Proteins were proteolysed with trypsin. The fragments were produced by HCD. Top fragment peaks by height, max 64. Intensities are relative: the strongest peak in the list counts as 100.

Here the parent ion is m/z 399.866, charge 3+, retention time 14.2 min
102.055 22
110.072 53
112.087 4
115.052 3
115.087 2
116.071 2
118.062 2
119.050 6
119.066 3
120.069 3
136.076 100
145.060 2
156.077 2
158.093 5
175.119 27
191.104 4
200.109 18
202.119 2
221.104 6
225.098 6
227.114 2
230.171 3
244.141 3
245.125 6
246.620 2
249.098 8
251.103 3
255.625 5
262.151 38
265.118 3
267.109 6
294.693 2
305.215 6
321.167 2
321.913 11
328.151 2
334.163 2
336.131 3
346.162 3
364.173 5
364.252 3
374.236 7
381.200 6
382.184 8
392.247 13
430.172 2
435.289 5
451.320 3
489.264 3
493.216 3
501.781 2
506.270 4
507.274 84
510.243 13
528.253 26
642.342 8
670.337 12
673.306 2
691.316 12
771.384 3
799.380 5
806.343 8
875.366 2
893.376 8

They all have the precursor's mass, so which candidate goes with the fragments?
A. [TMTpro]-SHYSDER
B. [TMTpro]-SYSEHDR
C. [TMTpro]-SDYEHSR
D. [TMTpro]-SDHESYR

It's C: [TMTpro]-SDYEHSR.

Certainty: near certain
Fragment matches: imm. E (102.055), imm. H (110.072), imm. R-NH3 (112.087), imm. Y (136.076), y1-NH3 (158.093), y1 (175.119), y3-H2O^2 (191.104), y3^2 (200.109), HS internal (225.098), y2-H2O (244.141), y2-NH3 (245.125), EH-H2O internal (249.098), y4-H2O^2 (255.625), y2 (262.151), EH internal (267.109), intact tag (305.215), y5^2 (346.162), a1 (364.252), y3-H2O (381.200), y3-NH3 (382.184), b1 (392.247), YEH internal (430.172), b2-H2O (489.264), b2 (507.274), y4-H2O (510.243), y4 (528.253), a3 (642.342), b3 (670.337), y5-H2O (673.306), y5 (691.316), a4 (771.384), b4 (799.380), y6 (806.343)